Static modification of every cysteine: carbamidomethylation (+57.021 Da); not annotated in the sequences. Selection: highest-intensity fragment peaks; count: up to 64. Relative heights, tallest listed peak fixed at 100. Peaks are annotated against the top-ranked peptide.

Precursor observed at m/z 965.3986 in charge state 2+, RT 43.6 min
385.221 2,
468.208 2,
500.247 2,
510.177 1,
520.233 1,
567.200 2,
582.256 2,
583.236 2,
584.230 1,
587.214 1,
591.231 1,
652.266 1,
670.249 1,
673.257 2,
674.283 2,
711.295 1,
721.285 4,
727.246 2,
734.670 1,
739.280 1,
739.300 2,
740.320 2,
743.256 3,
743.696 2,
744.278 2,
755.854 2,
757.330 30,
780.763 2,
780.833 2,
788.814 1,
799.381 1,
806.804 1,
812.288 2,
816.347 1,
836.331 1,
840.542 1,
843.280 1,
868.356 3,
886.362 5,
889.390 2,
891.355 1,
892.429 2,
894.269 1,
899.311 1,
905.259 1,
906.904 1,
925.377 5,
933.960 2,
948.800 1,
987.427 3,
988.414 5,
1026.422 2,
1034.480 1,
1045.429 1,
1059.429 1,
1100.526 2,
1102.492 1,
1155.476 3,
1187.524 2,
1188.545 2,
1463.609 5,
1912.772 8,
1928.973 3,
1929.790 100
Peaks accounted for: y3 (385.221), y4 (500.247), y6 (757.330), y7 (886.362), y8 (987.427), y10 (1187.524), y11++ (674.283), b4 (468.208), b5 (583.236), b6 (743.256), y7-H2O (868.356), b7-H2O (812.288), b8-H2O (925.377), b9-H2O (1026.422), b10-H2O (1155.476), prec (1929.790), internal-PCDH (510.177)
Proposed sequence: (-17.03)-QLNEDCSLTEPCDHTK, high
Modifications: cyclisation to pyroglutamate on the N-terminus
Molecular formula: C77H120N22O32S2
Calculated mass: 1928.7880 Da
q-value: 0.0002
Observed mass: 1928.783 Da

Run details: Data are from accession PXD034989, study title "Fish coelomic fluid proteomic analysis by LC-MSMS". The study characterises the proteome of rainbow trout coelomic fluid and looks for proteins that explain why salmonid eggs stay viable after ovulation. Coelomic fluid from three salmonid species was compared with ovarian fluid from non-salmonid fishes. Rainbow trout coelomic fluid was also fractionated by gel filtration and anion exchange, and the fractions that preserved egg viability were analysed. The digest was prepared with trypsin. Instrument | timsTOF Pro.